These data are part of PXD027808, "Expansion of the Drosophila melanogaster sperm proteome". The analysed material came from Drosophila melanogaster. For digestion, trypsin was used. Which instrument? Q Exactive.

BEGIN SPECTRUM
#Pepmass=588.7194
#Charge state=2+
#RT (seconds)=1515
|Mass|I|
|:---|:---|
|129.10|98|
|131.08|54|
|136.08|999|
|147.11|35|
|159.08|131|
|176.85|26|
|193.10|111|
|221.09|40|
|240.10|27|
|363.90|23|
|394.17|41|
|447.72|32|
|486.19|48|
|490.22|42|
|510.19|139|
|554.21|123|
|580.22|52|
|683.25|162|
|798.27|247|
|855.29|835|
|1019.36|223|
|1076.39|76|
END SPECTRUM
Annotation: y1 +K 147.11, y3 +C[+57.0215]S 394.17, y4 +C[+57.0215] 554.21, y5 +E 683.25, y6 +D 798.27, y7 +G 855.29, b2 +TG 159.08, y1-H2O 129.10, a2 131.08, internal-GY-CO 193.10, internal-GY 221.09, immonium Y 136.08
Top candidate: TGYGDEC[+57.0215]C[+57.0215]SK (secure)
Calculated mass: 1175.4223 Da
Precursor error: +1.6 ppm
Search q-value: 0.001
Precursor neutral mass: 1175.424 Da
Residues whose order the peaks leave open: T1-G2, C8-S9